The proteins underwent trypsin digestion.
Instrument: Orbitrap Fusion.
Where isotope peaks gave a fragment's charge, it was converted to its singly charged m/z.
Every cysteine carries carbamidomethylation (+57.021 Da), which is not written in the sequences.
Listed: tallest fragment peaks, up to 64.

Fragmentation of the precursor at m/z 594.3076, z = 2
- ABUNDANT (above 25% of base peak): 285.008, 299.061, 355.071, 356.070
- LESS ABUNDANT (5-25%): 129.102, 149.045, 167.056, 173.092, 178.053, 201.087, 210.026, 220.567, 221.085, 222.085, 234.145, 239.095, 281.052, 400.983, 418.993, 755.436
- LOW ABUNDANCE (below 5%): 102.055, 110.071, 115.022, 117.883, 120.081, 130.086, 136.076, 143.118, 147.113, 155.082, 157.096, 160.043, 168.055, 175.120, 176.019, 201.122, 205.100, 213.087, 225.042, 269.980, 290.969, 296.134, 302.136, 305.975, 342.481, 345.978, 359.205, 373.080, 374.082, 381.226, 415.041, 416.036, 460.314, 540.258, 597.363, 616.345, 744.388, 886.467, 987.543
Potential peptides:
1. AETMSAHLISK, probability 90%
PTMs: none
Calculated mass: 1186.6016 Da
Precursor error: -0.8 ppm
Explained intensity: 15%
Backbone bonds with an ion: 7 of 10
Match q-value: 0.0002
Precursor neutral mass: 1186.601 Da
Explained peaks:
mz,ion
147.113,y1
234.145,y2
460.314,y4
597.363,y5
755.436,y7
886.467,y8
987.543,y9
201.087,b2
302.136,b3
129.102,y1-H2O
130.086,y1-NH3
173.092,a2
102.055,imm(E)
110.071,imm(H)